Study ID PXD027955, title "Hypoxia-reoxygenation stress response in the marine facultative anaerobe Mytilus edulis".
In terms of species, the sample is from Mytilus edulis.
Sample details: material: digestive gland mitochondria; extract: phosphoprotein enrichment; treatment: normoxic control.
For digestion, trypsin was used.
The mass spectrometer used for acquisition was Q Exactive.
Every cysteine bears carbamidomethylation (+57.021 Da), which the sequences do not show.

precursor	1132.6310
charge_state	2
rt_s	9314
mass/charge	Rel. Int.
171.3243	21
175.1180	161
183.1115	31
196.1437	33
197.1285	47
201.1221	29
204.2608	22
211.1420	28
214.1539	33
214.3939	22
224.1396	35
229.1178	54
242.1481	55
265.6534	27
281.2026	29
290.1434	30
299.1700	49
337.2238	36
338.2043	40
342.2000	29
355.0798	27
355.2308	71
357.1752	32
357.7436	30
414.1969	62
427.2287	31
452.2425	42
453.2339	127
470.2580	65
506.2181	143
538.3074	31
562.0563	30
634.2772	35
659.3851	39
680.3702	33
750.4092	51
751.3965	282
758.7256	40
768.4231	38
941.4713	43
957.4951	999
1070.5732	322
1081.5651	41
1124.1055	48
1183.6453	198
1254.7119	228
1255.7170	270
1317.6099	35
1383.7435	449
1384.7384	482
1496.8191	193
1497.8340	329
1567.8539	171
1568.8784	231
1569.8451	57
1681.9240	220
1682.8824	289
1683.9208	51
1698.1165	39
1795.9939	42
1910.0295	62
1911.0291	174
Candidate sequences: {"QLLDLNAIEALLPLLQSEDR": "firm, 99%"}
Mass error: +2.2 ppm | Explained intensity: 79% | Cleavages seen: 15 of 19 | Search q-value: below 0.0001 | From protein: Armadillo repeat-containing protein 3 (MEDL_57363, A0A8S3UNT4) | Residues: 80-99
Identified fragments: 175.1180 (y1), 201.1221 (internal LD-CO), 211.1420 (internal LP), 214.1539 (a2), 224.1396 (b2-H2O), 229.1178 (internal LD), 242.1481 (b2), 290.1434 (y2), 299.1700 (internal LNA), 337.2238 (b3-H2O), 338.2043 (b3-NH3), 342.2000 (internal LLD), 355.2308 (b3), 414.1969 (internal DLNA), 452.2425 (b4-H2O), 453.2339 (b4-NH3), 470.2580 (b4), 506.2181 (y4), 634.2772 (y5), 680.3702 (b6-NH3), 750.4092 (b7-H2O), 751.3965 (b7-NH3), 768.4231 (b7), 957.4951 (y8), 1070.5732 (y9), 1081.5651 (b10), 1124.1055 (p-NH3++), 1183.6453 (y10), 1254.7119 (y11), 1255.7170 (y11 isotope), 1383.7435 (y12), 1384.7384 (y12 isotope), 1496.8191 (y13), 1497.8340 (y13 isotope), 1567.8539 (y14), 1681.9240 (y15), 1910.0295 (y17)